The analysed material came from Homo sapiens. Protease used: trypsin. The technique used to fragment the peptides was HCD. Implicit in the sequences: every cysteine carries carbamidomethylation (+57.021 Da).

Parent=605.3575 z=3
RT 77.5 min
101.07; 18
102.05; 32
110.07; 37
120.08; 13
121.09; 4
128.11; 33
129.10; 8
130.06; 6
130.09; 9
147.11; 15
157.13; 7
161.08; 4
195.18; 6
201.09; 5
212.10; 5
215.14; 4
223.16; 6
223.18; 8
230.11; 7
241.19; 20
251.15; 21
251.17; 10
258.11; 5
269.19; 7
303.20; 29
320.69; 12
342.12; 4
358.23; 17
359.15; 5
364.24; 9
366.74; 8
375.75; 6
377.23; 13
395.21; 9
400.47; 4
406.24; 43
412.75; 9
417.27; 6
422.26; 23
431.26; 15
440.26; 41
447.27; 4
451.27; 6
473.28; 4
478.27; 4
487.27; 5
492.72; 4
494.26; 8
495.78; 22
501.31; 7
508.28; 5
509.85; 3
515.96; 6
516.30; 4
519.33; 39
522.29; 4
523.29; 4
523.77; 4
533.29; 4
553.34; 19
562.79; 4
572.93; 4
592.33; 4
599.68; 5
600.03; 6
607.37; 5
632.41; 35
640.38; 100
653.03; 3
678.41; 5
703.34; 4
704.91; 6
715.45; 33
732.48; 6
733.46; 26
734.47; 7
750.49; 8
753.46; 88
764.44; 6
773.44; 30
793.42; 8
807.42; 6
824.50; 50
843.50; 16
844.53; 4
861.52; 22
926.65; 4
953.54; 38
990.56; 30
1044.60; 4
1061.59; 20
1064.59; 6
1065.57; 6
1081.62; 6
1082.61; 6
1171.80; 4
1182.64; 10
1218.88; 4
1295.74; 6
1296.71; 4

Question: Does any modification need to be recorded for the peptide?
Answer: Yes, it has acetylation on the N-terminus.

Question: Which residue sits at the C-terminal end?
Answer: Lysine, symbol K.

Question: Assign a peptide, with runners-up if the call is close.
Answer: (ac)-ILHLLTQEALSIHGVK
Match probability: 0.99

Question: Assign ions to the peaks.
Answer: 640.38: y6+ | 753.46: y7+ | 824.50: y8+ | 406.24: b3+ | 440.26: y4+ | 519.33: b4+ | 953.54: y9+ | 110.07: immonium H | 632.41: b5+ | 128.11: a1+ | 715.45: b6-H2O+ | 102.05: immonium E | 773.44: y14++ | 990.56: b8+ | 303.20: y3+ | 733.46: b6+ | 422.26: b7-H2O++ | 861.52: b7+ | 495.78: b8++ | 251.15: int. LH | 241.19: a2+ | 1061.59: b9+ | 553.34: y5+ | 101.07: immonium Q | 358.23: b6-H2O++ | 843.50: b7-H2O+ | 431.26: b7++ | 147.11: y1+ | 377.23: y7++ | 320.69: y6++ | 251.17: b2-H2O+ | 1182.64: y11+ | 412.75: y8++ | 130.09: y1-NH3+ | 395.21: int. SIHG | 364.24: int. LHL | 129.10: y1-H2O+ | 230.11: int. TQ | 269.19: b2+ | 501.31: b4-H2O+ | 515.96: y14+++ | 764.44: y14-H2O++ | 704.91: y13++ | 1295.74: y12+ | 223.16: int. LH-CO | 258.11: int. QE | 212.10: int. TQ-H2O | 359.15: int. TQE | 599.68: precursor-NH3+++ | 201.09: int. EA | 487.27: b8-NH3++ | 522.29: b9-H2O++ | 215.14: int. LT